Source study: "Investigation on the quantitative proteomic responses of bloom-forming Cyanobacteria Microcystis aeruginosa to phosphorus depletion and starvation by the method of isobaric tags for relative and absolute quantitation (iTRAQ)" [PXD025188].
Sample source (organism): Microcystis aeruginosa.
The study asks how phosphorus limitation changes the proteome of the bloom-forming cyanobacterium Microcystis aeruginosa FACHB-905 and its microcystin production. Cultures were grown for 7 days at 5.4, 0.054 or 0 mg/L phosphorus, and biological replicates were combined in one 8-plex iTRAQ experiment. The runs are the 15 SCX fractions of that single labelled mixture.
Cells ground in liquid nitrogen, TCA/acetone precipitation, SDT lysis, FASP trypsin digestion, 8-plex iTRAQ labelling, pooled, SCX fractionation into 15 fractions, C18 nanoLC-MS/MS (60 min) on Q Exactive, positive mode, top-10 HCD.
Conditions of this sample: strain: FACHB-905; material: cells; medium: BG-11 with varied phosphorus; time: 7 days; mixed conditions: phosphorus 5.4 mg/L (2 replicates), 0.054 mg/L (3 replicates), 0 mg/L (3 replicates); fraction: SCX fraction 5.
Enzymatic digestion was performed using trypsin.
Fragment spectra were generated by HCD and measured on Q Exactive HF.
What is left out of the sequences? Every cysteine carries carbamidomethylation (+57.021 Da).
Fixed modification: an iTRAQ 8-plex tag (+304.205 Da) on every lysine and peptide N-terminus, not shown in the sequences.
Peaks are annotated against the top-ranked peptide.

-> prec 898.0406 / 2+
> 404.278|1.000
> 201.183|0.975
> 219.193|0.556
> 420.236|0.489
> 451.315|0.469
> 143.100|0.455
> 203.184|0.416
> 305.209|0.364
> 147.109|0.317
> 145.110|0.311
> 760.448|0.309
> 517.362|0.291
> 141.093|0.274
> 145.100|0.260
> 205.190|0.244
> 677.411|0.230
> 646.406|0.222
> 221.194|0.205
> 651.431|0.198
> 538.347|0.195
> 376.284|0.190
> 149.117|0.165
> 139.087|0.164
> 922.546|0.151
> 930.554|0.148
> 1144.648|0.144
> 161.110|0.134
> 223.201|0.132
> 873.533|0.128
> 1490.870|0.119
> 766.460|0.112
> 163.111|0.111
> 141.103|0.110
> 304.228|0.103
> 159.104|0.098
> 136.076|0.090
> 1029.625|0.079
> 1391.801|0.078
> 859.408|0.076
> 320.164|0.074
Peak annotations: 451.315 is y1+ | 538.347 is y2+ | 651.431 is y3+ | 766.460 is y4+ | 922.546 is y6+ | 1391.801 is y10+ | 404.278 is b1+ | 517.362 is b2+ | 646.406 is b3+ | 760.448 is b4+ | 873.533 is b5+ | 930.554 is b6+ | 1029.625 is b7+ | 1144.648 is b8+ | 376.284 is a1+ | 305.209 is tag ion
What it could be:
* VLENLGVDLSK: very high
Modifications: only the fixed ones
Calculated mass: 1794.0712 Da
Error: -2.5 ppm
Share of listed intensity explained: 40%
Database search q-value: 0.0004
Organism: Microcystis aeruginosa
Order taken from the database: none